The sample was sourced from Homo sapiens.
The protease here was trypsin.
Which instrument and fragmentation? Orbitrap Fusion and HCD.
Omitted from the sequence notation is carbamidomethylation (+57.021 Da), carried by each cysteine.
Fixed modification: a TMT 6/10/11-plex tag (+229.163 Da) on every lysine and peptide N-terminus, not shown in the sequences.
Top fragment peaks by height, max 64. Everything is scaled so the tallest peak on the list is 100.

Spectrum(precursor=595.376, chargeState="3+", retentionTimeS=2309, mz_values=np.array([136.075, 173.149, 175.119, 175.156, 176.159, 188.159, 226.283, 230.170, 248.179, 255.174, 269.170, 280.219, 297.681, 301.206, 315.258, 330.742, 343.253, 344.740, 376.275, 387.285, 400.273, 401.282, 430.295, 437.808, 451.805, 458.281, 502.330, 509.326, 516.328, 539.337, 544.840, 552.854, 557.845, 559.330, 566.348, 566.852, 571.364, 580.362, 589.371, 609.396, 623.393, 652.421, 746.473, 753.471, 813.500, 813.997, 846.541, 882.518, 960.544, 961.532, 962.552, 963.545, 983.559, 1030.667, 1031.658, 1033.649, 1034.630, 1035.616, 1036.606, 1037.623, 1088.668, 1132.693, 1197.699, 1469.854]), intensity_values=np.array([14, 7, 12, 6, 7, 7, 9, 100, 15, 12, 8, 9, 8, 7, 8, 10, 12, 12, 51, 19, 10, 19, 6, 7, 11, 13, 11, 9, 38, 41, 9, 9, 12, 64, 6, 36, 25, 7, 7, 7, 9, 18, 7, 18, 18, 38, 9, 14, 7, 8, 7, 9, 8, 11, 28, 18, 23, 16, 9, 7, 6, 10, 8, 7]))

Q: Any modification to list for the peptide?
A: The answer is no.

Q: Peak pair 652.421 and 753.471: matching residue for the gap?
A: The gap equals 101.050 and corresponds to threonine (T), which has a residue mass of 101.048.

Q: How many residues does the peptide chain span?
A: The peptide is 9 residues long.

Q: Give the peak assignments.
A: 376.28: y1, 539.34: y2, 652.42: y3, 753.47: y4, 882.52: y5, 983.56: y6, 1197.70: y8, 344.74: b2++, 401.28: b3++, 451.81: b4++, 1031.66: b5, 516.33: b5++, 1132.69: b6, 566.85: b6++, 623.39: b7++, 557.85: b6-H2O++, 589.37: p-H2O+++, 136.08: Y immonium, 230.17: tag ion

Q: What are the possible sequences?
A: KTLTETIYK
Confidence: very high

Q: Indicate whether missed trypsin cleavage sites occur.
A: Yes, 1; the enzyme did not cut after K1.

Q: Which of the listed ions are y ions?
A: y1, y2, y3, y4, y5, y6 and y8.

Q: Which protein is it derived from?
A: 7SK snRNA methylphosphate capping enzyme (MEPCE, Q7L2J0), residues 627 to 635.

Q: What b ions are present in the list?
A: b2, b3, b4, b5, b6 and b7.